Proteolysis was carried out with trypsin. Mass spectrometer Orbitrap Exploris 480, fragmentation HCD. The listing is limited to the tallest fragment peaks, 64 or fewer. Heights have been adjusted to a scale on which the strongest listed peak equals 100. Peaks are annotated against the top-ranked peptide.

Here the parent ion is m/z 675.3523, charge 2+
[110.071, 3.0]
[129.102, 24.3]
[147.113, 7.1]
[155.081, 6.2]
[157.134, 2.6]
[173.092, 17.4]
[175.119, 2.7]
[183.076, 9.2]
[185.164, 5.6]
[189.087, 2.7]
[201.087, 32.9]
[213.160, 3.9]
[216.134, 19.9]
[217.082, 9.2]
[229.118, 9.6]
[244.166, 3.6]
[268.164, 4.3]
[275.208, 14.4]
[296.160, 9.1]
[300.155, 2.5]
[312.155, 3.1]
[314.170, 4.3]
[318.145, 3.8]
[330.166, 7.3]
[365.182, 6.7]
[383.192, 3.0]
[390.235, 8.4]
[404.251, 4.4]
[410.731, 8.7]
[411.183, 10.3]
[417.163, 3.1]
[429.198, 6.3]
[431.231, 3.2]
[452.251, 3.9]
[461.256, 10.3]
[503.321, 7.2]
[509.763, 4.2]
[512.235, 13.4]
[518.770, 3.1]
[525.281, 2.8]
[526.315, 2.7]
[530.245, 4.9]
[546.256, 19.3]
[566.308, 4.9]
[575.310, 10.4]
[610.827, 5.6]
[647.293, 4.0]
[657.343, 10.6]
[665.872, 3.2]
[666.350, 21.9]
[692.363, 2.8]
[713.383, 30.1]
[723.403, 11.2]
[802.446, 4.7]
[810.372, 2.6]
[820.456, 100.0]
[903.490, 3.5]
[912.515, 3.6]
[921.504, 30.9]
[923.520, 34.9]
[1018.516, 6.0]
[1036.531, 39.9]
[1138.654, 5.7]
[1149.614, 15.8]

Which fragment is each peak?
y1-H2O at 129.10, y1 at 147.11, internal PG at 155.08, a2 at 173.09, b2-H2O at 183.08, internal DT-CO at 189.09, b2 at 201.09, internal DT at 217.08, internal LD at 229.12, y2 at 275.21, b3-H2O at 296.16, internal ALD at 300.16, internal LDT-H2O at 312.16, b3 at 314.17, internal PGY at 318.15, internal LDT at 330.17, y3 at 390.24, y7++ at 410.73, b4-H2O at 411.18, b4 at 429.20, internal PGYL at 431.23, y8-H2O++ at 452.25, y8++ at 461.26, y4 at 503.32, y9-H2O++ at 509.76, b5-H2O at 512.24, y9++ at 518.77, b5 at 530.25, internal PGYLD at 546.26, y10-H2O++ at 566.31, y10++ at 575.31, y11++ at 610.83, prec-H2O++ at 666.35, y6 at 723.40, y7-H2O at 802.45, y7 at 820.46, y8-H2O at 903.49, y8 at 921.50, y9-H2O at 1018.52, y9 at 1036.53, y10 at 1149.61

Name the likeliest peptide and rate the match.
EALDTPGYLDKK - confident, 99%
Likely interfering peptide: LVSKPLPPDLGSK, 2+, precursor 675.90. Ions: b2 at 213.16, y4 at 404.25, y7 at 713.38, y9 at 923.52, y11 at 1138.65